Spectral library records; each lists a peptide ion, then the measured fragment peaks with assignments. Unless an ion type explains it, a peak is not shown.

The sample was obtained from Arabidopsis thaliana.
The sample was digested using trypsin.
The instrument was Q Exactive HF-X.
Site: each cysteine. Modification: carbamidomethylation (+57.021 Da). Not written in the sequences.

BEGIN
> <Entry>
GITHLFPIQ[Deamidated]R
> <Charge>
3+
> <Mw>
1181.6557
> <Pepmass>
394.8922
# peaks
[143.118,999] a(2)
[514.300,976] y(4)
[120.081,838] imm F
[175.120,721] y(1)
[774.451,491] y(6)
[417.246,448] y(3)
[110.072,412] imm H
[304.162,409] y(2)
[661.365,357] y(5)
[352.197,310] internal ITH
[257.654,308] y(4)²⁺
END
Assignment confidence: very strong, 99%